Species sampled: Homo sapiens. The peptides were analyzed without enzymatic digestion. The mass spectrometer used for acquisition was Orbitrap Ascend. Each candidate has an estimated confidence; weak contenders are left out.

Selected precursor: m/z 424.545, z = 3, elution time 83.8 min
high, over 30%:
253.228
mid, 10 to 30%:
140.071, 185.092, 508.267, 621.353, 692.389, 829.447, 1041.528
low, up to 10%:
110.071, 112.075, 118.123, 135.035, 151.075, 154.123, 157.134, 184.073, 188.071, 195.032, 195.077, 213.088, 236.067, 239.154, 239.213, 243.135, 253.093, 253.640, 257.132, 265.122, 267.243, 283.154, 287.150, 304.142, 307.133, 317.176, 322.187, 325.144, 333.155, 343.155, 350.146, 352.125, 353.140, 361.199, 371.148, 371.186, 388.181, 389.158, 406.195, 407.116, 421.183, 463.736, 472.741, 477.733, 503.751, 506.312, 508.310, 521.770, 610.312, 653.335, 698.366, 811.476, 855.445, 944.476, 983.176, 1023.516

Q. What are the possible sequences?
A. ETPDHAIFRW, very high

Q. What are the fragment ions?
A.
110.071: immonium H
213.088: b2-H2O
322.187: internal HAI
350.146: internal PDH
361.199: y2
421.183: internal PDHA
463.736: y7-H2O^2
472.741: y7^2
508.267: y3
621.353: y4
692.389: y5
829.447: y6
944.476: y7
1023.516: y8-H2O
1041.528: y8